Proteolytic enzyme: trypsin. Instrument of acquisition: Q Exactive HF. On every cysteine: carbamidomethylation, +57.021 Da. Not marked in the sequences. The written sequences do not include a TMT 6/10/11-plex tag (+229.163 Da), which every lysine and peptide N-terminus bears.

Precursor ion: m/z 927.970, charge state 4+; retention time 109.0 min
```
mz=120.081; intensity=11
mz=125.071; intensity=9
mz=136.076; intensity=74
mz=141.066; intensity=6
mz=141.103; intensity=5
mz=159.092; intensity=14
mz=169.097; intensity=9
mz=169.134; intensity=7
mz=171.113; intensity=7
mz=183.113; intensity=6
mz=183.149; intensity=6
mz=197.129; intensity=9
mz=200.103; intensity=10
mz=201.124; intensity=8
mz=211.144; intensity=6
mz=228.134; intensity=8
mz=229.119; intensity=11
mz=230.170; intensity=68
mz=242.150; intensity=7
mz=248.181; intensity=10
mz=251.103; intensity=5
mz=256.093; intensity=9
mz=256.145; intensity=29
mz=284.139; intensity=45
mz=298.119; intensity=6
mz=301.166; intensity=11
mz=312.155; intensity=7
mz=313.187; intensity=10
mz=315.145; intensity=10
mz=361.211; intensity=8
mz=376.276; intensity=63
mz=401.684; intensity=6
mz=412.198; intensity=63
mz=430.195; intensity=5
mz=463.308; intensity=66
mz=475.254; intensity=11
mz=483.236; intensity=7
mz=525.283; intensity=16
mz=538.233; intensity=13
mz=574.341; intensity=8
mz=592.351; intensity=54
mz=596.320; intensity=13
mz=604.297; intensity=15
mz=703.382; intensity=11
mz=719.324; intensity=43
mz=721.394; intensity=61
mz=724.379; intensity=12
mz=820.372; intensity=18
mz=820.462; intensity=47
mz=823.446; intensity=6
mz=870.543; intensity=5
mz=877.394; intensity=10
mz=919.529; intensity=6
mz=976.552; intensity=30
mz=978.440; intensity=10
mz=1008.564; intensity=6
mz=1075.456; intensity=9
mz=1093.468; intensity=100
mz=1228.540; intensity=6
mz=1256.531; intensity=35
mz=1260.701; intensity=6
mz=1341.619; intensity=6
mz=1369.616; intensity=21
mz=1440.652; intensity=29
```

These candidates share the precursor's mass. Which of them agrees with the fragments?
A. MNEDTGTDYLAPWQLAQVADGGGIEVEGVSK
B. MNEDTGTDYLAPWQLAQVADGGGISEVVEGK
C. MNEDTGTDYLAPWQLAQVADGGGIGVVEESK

C, i.e. MNEDTGTDYLAPWQLAQVADGGGIGVVEESK. b and y ions with a match: 15 for A, 14 for B and 19 for C.

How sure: firm, 99%
Peak identities: {"immonium Y": 136.076, "internal AP-CO": 141.103, "immonium W": 159.092, "internal AP": 169.097, "internal VA": 171.113, "internal AQ": 200.103, "internal VE-CO": 201.124, "internal QV": 228.134, "internal VE": 229.119, "intact tag": 230.170, "internal QL": 242.150, "internal PW-CO": 256.145, "internal PW": 284.139, "internal QLA": 313.187, "internal WQ": 315.145, "b1": 361.211, "y1": 376.276, "internal PWQ": 412.198, "y2": 463.308, "b2": 475.254, "internal APWQ": 483.236, "internal PWQL": 525.283, "y3-H2O": 574.341, "y3": 592.351, "internal PWQLA": 596.320, "b3": 604.297, "y4-H2O": 703.382, "b4": 719.324, "y4": 721.394, "internal PWQLAQ": 724.379, "b5": 820.372, "y5": 820.462, "b6": 877.394, "y6": 919.529, "y7": 976.552, "b7": 978.440, "b8-H2O": 1075.456, "b8": 1093.468, "a9": 1228.540, "b9": 1256.531, "y11": 1260.701, "a10": 1341.619, "b10": 1369.616, "b11": 1440.652}